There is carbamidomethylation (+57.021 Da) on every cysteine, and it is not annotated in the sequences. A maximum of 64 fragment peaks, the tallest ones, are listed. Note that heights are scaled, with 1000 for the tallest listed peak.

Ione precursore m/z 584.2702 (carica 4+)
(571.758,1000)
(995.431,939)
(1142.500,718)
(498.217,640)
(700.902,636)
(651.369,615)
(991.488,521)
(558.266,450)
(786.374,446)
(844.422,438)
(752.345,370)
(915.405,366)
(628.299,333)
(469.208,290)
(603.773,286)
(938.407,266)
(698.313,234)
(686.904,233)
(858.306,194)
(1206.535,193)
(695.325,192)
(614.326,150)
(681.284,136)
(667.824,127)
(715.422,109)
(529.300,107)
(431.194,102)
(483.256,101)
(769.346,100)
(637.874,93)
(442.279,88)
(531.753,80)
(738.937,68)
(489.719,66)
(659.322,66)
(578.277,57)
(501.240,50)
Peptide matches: {"QKDNPDYAFLFGGEGHGYYR": 0.99}
Modified residues: none | Theoretical neutral mass: 2333.0501 Da | Explained intensity: 53% | Bonds covered: 10 of 19 | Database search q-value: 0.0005 | From protein: SUPPRESSOR-OF-WHITE-APRICOT/SURP RNA-binding domain containing protein 1 (SWAP1, O49570) | Protein positions: 152-171 | Residues whose order the peaks leave open: Q1-D6, A8-F9, G13-E14, Y18-R20
Annotation: 431.19 b(7)++, 469.21 b(4)-NH3+, 498.22 y(9)++, 501.24 y(3)+, 558.27 y(4)+, 571.76 y(10)++, 628.30 y(11)++, 681.28 b(6)-NH3+, 695.33 y(5)+, 698.31 b(6)+, 752.35 y(6)+, 938.41 y(8)+, 995.43 y(9)+, 1142.50 y(10)+

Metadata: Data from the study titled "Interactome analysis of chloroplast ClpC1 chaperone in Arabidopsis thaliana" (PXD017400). Sample origin: Arabidopsis thaliana. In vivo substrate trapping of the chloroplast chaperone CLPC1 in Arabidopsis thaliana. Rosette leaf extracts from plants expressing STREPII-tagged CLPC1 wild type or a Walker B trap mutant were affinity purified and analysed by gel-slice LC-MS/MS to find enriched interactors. Conditions of this sample: material: rosette leaf, StrepTactin affinity eluate. Proteolysis was carried out with trypsin. Spectra from Q Exactive.